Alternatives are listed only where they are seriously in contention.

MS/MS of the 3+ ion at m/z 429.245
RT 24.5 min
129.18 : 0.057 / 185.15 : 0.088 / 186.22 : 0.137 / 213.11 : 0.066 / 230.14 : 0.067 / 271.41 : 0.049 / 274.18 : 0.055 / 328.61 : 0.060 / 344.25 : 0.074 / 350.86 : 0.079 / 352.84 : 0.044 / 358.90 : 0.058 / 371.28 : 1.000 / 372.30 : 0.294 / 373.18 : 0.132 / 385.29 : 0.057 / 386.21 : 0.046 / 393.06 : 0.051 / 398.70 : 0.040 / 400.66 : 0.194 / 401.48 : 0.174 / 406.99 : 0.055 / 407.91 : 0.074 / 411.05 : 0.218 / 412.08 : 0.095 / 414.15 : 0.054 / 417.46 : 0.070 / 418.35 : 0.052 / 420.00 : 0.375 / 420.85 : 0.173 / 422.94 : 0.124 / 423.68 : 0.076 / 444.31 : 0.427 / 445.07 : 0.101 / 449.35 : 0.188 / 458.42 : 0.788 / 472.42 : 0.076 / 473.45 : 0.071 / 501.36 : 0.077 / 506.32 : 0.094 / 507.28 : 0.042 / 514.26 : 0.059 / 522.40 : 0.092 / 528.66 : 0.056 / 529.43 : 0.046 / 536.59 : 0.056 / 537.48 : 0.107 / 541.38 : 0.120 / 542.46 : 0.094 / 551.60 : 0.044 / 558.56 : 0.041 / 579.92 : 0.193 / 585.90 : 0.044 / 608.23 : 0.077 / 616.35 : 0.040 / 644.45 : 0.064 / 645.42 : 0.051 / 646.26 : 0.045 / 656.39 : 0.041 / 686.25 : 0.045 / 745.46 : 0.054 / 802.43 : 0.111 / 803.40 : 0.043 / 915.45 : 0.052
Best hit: KIESGEGTIPVR (85%); else KIESGETGIPVR (5%)
Modified residues: none
Share of listed intensity explained: 21%
Bonds covered: 3 of 11
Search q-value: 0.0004
Specificity: one end was not made by the enzyme
Annotation, assuming the first:
- 371.28: y3 or b3
- 449.35: b9-H2O(2+) or y9-H2O(2+)
- 186.22: b3(2+) or y3(2+)
- 802.43: b8
- 644.45: b6
- 274.18: y2
- 803.40: b8 iso1

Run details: Conditions of this sample: run type: standard; material: synthetic tryptic peptide pool. Instrument: Orbitrap Fusion ETD, CID. The fragment scans are low resolution (about ±0.5 m/z). Sample: chemically synthesised peptides.